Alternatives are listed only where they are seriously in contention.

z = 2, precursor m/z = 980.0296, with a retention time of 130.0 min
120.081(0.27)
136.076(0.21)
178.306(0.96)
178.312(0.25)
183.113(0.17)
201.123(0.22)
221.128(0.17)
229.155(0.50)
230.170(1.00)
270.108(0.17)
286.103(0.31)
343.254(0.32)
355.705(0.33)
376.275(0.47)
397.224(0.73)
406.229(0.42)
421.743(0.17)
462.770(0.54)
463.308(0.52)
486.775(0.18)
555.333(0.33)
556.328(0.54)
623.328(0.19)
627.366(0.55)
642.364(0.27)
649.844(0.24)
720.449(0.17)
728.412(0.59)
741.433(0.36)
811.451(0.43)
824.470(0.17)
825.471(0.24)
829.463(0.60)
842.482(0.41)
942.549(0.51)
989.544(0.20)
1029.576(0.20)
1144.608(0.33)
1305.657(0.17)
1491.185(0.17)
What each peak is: 229.155 y2 +PL | 343.254 b1 +[TMT6plex]-L | 555.333 b3 +PD | 642.364 b4 +S | 741.433 b5 +V | 842.482 b6 +T | 989.544 b7 +F | 824.470 b6-H2O | 120.081 immonium F | 230.170 whole tag
Candidate: [TMT6plex]-LPDSVTFEEGALIEPL
Assignment confidence: 0.90
Competing matches: none
Mods: a TMT 6/10/11-plex tag on the N-terminus
Monoisotopic mass: 1958.0451 Da
Precursor mass error: -0.2 ppm
Matched intensity: 26%
Bond coverage: 7 of 15
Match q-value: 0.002
Precursor neutral mass: 1958.045 Da
Peptide ends: one end was not made by the enzyme
Residues the ladder does not order: P2-D3, E8-E14, P15-L16

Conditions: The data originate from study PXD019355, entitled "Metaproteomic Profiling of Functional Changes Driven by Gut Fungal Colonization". The sample was prepared from Mus musculus. Recorded for this sample: material: jejunal tissue. Cleavage enzyme: trypsin. Peptides were fragmented with HCD and the spectra were recorded on Orbitrap Fusion Lumos.